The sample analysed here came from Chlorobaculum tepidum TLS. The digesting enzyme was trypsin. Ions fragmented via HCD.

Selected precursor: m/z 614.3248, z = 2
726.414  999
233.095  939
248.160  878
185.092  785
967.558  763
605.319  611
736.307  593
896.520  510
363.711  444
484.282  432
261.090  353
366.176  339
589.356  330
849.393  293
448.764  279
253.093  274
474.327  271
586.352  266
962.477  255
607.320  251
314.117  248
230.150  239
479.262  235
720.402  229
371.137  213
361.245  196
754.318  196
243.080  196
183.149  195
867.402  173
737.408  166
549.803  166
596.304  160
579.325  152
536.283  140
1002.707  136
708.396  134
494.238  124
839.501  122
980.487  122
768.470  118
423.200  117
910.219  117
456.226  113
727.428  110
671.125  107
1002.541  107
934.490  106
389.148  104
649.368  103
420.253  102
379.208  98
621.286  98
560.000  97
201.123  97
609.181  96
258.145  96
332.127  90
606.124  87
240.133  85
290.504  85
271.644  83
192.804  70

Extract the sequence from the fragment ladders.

The neutral mass of the precursor (m/z 614.3248, 2+) is 1226.635 Da.

y ions in order from the C-terminus, measured from water plus a proton (19.018):
y2 248.160: +229.142 = perhaps K + T (order unknown)
y3 361.245: +113.085 = L/I
y4 474.327: +113.082 = L/I
y5 589.356: +115.029 = D
y6 726.414: +137.058 = H
y7 839.501: +113.087 = L/I
y8 896.520: +57.019 = G
y9 967.558: +71.038 = A
Final y -> MH+: 260.08 = perhaps E + M (order unknown)

Beginning at a proton (1.007), read the b ions from the N-terminus:
b2 261.090: +260.083 = perhaps E + M (order unknown)
b3 332.127: +71.037 = A
b4 389.148: +57.021 = G
b(n) 754.318: +365.170 = a gap that this step does not resolve
b(n) 867.402: +113.084 = L/I
b(n) 980.487: +113.085 = L/I
Last b -> MH+ - H2O (whole peptide): 229.14 = perhaps K + T (order unknown)

That gives <gap 260.083>AGLHDLL<gap 229.142>; these steps do not settle the rest. I and L are not distinguished.

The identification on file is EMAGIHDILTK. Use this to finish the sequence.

260.083 = EM (calculated 260.083)
229.142 = TK (calculated 229.143)
Its calculated mass is 1226.633 Da, and the precursor gives 1226.635.

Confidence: 99%
Annotated peaks: 726.414 y6; 233.095 a2; 248.160 y2; 967.558 y9; 605.319 prec-H2O 2+; 736.307 b7-H2O; 896.520 y8; 363.711 y6 2+; 484.282 y9 2+; 261.090 b2; 366.176 internal IHD; 589.356 y5; 849.393 b8-H2O; 448.764 y8 2+; 253.093 internal HD; 474.327 y4; 962.477 b9-H2O; 314.117 b3-H2O; 230.150 y2-H2O; 479.262 internal IHDI; 371.137 b4-H2O; 361.245 y3; 754.318 b7; 243.080 b2-H2O; 867.402 b8; 549.803 y10 2+; 839.501 y7; 980.487 b9; 423.200 internal GIHD; 389.148 b4; 420.253 y7 2+; 379.208 internal AGIH; 621.286 b6-H2O; 332.127 b3